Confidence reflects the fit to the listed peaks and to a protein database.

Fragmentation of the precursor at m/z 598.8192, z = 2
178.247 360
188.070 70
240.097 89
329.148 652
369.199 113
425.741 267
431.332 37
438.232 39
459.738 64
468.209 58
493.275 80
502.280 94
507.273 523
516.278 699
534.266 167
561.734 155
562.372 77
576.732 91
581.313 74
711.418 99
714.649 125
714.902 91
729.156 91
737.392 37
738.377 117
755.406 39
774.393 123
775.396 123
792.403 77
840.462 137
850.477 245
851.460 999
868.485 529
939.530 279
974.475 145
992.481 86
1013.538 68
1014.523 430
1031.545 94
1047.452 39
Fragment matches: 329.15 y2, 711.42 y5, 840.46 y6, 939.53 y7, 755.41 b6, 868.49 b7, 1031.55 b8, 516.28 b8²⁺, 240.10 b2-H2O, 468.21 b4-H2O, 737.39 b6-H2O, 738.38 b6-NH3, 369.20 b6-H2O²⁺, 850.48 b7-H2O, 851.46 b7-NH3, 425.74 b7-H2O²⁺, 1013.54 b8-H2O, 1014.52 b8-NH3, 507.27 b8-H2O²⁺
Best candidate: QEVERILYF
How sure: 0.99
Monoisotopic mass: 1195.6237 Da
Bond coverage: 6 of 8
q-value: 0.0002
Source protein: Lysine-specific histone demethylase 2 (KDM1B, Q8NB78)
Order not fixed by the main ion series: Q1-E2, R5-I6

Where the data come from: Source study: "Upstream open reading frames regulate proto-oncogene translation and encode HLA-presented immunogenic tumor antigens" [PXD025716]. Sample origin: Homo sapiens. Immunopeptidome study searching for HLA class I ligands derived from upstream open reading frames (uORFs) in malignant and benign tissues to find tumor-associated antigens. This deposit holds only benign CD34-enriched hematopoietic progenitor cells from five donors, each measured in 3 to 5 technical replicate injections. The peptides were analyzed without enzymatic digestion. Fragmentation: CID.